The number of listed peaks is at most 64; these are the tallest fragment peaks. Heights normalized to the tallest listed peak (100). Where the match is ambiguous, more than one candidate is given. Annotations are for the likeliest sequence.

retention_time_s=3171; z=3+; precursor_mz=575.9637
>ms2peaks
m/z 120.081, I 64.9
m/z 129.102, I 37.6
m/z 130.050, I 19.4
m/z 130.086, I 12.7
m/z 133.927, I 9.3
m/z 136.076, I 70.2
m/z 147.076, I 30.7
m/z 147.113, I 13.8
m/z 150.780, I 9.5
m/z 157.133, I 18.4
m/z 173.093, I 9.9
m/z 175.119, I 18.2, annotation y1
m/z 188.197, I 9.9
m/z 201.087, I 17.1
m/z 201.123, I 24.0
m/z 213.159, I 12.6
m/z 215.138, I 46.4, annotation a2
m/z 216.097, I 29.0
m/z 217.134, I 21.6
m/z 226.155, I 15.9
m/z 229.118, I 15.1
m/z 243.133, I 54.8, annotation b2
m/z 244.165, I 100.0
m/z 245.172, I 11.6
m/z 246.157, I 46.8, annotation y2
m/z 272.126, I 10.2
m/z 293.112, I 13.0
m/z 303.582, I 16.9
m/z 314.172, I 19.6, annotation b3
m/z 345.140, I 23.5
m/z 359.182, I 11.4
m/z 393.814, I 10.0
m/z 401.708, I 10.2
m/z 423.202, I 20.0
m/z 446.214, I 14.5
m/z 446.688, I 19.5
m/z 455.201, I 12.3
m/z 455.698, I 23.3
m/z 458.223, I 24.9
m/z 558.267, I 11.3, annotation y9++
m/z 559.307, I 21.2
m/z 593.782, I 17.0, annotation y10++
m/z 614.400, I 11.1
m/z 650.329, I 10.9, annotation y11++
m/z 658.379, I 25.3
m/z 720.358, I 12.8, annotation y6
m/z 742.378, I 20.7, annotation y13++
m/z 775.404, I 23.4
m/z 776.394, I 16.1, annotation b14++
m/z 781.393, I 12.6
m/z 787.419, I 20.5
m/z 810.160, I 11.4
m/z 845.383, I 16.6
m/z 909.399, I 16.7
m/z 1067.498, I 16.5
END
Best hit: LEALIAEEHLM[Oxidation]VDAR [probable, 85%]; else FKEVAEAYEVLSDPK picked at isotope +1 [unlikely, 5%]
Formula: C74H124N20O25S
Calculated mass: 1724.8767 Da
Share of listed intensity explained: 23%
Cleavages seen: 8 of 14
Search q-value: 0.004
Protein match: Nudix hydrolase 5 (NUDT5, A0ABI0NQX7)
Protein positions: 181-195
Species: Bos taurus
Residues whose order the peaks leave open: L1-E2, E7-H9, L10-D13

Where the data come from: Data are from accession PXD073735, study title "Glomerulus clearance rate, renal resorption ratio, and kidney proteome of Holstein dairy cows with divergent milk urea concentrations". The sample was sourced from Bos taurus. Conditions of this sample: strain: German Holstein; material: kidney cortex and medulla; medium: total mixed ration, 15% crude protein. The proteins underwent trypsin digestion. These spectra were measured on Q Exactive HF.